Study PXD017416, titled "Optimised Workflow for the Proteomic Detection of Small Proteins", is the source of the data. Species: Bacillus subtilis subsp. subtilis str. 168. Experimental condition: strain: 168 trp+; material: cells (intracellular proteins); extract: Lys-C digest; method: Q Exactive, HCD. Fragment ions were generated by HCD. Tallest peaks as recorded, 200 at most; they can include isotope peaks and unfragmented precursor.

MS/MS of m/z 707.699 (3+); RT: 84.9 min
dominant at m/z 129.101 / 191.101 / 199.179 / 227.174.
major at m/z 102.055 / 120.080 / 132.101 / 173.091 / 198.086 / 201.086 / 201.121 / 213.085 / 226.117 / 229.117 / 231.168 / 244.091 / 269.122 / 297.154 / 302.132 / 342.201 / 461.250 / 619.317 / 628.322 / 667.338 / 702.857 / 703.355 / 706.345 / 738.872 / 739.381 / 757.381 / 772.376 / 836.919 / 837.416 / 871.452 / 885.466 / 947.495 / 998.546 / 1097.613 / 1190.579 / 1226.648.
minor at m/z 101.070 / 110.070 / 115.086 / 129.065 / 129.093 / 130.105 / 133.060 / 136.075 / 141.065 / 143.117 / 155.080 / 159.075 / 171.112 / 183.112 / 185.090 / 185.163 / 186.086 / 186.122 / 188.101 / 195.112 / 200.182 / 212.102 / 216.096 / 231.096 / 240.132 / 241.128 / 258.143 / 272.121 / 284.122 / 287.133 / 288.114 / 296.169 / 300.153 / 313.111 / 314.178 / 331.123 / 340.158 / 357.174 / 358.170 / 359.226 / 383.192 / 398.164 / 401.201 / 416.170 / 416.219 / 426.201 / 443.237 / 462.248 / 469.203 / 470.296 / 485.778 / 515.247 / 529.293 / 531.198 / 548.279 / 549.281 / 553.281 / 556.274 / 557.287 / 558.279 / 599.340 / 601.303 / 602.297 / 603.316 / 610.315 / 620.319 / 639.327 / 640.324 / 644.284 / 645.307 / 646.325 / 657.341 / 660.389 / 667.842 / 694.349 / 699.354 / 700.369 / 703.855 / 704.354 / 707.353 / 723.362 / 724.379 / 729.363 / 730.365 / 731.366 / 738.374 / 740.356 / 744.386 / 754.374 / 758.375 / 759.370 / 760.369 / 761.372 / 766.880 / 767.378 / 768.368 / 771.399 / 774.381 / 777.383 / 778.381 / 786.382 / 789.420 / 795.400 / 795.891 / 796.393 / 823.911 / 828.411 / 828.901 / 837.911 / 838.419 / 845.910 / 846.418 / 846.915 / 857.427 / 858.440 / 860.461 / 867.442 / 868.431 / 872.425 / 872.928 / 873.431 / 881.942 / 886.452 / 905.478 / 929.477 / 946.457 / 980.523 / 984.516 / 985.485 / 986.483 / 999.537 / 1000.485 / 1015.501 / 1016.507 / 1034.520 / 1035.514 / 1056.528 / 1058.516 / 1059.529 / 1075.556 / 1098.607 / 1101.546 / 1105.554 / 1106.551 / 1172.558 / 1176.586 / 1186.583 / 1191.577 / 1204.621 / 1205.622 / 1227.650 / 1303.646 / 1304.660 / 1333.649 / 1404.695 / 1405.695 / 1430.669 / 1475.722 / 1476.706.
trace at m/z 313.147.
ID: ANKFSASAKEAVEAAGGTAEVI - 99%
Calculated monoisotopic mass: 2120.0750 Da | Share of listed intensity explained: 37% | Bond coverage: 18 of 21 | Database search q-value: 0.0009 | Measured neutral mass: 2120.075 Da
What each peak is:
132.101,y1
231.168,y2
646.325,y7
1016.507,y11
186.086,b2
314.178,b3
461.250,b4
548.279,b5
619.317,b6
777.383,b8
905.478,b9
1034.520,b10
1105.554,b11
553.281,b11 2+
1204.621,b12
1333.649,b13
667.338,b13 2+
1404.695,b14
702.857,b14 2+
1475.722,b15
738.374,b15 2+
766.880,b16 2+
795.400,b17 2+
845.910,b18 2+
342.201,y3-H2O
628.322,y7-H2O
699.354,y8-H2O
296.169,b3-H2O
297.154,b3-NH3
443.237,b4-H2O
601.303,b6-H2O
602.297,b6-NH3
759.370,b8-H2O
694.349,b14-NH3 2+
729.363,b15-H2O 2+
758.375,b16-NH3 2+
786.382,b17-H2O 2+
836.919,b18-H2O 2+
872.425,b19-H2O 2+
986.483,b21-H2O 2+
198.086,int. GGT-H2O
216.096,int. GGT
272.121,int. EAA
284.122,int. TAE-H2O
287.133,int. AGGT
300.153,int. EAV
302.132,int. TAE
401.201,int. TAEV
102.055,Imm-E
120.080,Imm-F
549.281,b5 iso1
620.319,b6 iso1
667.842,b13 2+ iso1
703.355,b14 2+ iso1
703.855,b14 2+ iso2
704.354,b14 2+ iso3
738.872,b15 2+ iso1
739.381,b15 2+ iso2
760.369,b8-H2O iso1
761.372,b8-H2O iso2
767.378,b16 2+ iso1
778.381,b8 iso1
837.416,b18-H2O 2+ iso1
837.911,b18-H2O 2+ iso2
838.419,b18-H2O 2+ iso3
846.418,b18 2+ iso1
846.915,b18 2+ iso2
872.928,b19-H2O 2+ iso1
1035.514,b10 iso1
1106.551,b11 iso1
1205.622,b12 iso1
1405.695,b14 iso1